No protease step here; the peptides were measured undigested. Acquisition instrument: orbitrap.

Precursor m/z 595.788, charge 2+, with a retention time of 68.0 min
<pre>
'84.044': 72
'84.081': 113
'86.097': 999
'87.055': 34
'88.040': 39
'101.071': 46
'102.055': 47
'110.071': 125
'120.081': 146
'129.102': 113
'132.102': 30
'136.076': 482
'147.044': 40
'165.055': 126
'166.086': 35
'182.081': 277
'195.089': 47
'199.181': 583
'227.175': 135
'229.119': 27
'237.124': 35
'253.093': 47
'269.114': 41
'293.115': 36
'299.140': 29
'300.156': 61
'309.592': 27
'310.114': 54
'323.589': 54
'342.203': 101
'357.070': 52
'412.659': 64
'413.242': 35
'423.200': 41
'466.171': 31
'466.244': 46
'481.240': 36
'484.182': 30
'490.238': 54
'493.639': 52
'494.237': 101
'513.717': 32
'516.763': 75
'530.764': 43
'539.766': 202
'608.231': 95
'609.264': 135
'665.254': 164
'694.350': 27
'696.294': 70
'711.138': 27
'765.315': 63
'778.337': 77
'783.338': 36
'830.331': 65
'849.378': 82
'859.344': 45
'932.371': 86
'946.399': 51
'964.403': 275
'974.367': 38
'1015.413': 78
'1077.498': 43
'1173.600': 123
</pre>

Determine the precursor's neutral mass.
1189.561 Da [(m/z − 1.00728) × 2].

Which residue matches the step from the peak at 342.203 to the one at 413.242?
Observed difference: 71.039. Matching residue: alanine (A). Residue mass: 71.037.

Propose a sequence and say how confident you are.
LLDALGHDSSY
Confidence: 99%
Not ruled out: -

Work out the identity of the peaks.
imm. L/I at 86.097, imm. D at 88.040, imm. H at 110.071, imm. Y at 136.076, y1 at 182.081, internal-GH at 195.089, a2 at 199.181, b2 at 227.175, internal-LD at 229.119, internal-HD at 253.093, y2 at 269.114, internal-LDA at 300.156, internal-GHD at 310.114, b3 at 342.203, b4 at 413.242, internal-LGHD at 423.200, y5 at 608.231, y6 at 665.254, y7 at 778.337, y8 at 849.378, y9-H2O at 946.399, y9 at 964.403